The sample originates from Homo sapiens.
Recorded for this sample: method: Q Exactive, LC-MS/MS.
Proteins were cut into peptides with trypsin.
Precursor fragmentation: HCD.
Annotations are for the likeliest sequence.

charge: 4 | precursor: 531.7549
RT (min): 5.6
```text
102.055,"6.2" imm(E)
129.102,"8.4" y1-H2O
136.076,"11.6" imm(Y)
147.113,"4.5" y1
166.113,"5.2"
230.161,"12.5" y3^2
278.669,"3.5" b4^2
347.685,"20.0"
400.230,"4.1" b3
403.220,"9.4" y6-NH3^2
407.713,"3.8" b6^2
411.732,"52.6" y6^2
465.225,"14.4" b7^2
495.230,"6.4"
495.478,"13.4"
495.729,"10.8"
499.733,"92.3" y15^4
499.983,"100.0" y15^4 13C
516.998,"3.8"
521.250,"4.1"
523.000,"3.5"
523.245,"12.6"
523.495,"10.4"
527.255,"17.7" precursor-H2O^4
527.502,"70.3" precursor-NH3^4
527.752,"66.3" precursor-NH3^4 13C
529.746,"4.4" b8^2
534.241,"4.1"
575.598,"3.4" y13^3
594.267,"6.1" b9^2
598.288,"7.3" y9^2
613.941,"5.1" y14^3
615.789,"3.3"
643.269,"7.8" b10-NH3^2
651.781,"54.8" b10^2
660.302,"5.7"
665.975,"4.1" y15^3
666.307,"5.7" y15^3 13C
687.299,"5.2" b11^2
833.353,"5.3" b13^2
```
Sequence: KRDREEDEEDAYERRK (confidence 90%)
Bond coverage: 12 of 15; Protein: RNA-binding protein 25 (RBM25, P49756); Residues: 430-445; Species: Homo sapiens; Residues the ladder does not order: Y12-E13